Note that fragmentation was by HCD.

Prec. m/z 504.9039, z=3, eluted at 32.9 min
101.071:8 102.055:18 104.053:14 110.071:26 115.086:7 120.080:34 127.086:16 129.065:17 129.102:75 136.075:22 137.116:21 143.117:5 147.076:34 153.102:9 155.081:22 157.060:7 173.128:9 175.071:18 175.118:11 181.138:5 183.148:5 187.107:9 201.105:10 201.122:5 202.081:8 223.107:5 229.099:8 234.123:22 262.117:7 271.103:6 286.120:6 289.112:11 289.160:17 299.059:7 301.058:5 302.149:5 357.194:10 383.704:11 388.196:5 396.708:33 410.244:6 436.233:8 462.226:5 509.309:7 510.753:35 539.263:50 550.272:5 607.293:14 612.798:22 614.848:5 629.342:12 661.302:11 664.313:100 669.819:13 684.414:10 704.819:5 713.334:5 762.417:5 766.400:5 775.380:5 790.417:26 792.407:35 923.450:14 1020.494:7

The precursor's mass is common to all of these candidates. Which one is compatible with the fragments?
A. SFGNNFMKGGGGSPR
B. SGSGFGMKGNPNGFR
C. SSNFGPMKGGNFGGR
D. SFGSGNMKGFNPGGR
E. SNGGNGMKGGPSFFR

The answer is C. Matched ions (b and y): 2 for A, 7 for B, 18 for C, 4 for D and 3 for E.

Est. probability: 0.99
Interpreted peaks: 104.053 (M immonium), 120.080 (F immonium), 127.086 (internal GP-CO), 147.076 (a2), 155.081 (internal GP), 157.060 (b2-H2O), 175.071 (b2), 175.118 (y1), 201.105 (internal PM-CO), 202.081 (internal SN), 229.099 (internal PM), 234.123 (internal NF-CO), 262.117 (internal NF), 271.103 (b3-H2O), 286.120 (internal GPM), 289.112 (b3), 289.160 (y3), 302.149 (internal FGP), 357.194 (internal PMK), 388.196 (y8-NH3++), 396.708 (y8++), 436.233 (y4), 462.226 (y9++), 510.753 (y10++), 539.263 (y11++), 550.272 (y5), 607.293 (y6), 612.798 (y12++), 661.302 (y13-NH3++), 664.313 (y7), 669.819 (y13++), 704.819 (y14-NH3++), 713.334 (y14++), 775.380 (y8-NH3), 792.407 (y8), 923.450 (y9), 1020.494 (y10)